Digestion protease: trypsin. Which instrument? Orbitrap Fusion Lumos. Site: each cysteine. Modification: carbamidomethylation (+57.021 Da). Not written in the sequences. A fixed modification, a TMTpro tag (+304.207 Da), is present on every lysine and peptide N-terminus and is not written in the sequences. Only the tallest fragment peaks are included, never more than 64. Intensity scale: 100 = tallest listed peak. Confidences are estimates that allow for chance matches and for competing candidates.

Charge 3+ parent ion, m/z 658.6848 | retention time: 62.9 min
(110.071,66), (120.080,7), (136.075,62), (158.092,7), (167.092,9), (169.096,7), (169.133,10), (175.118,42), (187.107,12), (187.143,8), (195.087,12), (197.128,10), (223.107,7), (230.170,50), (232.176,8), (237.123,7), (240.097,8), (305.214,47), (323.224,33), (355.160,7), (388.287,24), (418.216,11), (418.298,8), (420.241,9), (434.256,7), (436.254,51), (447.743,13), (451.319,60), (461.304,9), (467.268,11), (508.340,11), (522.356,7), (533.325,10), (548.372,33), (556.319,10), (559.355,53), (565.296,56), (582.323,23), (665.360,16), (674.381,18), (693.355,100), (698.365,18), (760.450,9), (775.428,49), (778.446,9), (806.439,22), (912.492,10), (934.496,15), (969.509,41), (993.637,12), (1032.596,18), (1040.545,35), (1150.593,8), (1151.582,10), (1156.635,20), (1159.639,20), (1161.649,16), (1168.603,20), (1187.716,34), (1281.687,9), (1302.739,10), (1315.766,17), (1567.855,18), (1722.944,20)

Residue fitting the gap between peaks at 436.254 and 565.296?
Delta = 129.042; match: glutamate (E) (residue mass 129.043).

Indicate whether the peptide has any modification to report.
Negative.

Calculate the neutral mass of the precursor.
In daltons, 1973.033, from (m/z − 1.00728) × 3.

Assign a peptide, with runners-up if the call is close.
  MEQIQAGHTDAVTLR (prob. 0.99)

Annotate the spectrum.
110.071: imm. H; 158.092: y_1-NH3; 167.092: GH-CO internal; 175.118: y_1; 195.087: GH internal; 305.214: cleaved tag; 436.254: b_1; 447.743: y_8-H2O²⁺; 559.355: y_5; 565.296: b_2; 665.360: a_3; 674.381: y_6; 693.355: b_3; 775.428: y_7; 778.446: a_4; 806.439: b_4; 912.492: y_8; 934.496: b_5; 969.509: y_9; 1040.545: y_10; 1150.593: y_11-H2O; 1151.582: y_11-NH3; 1168.603: y_11; 1281.687: y_12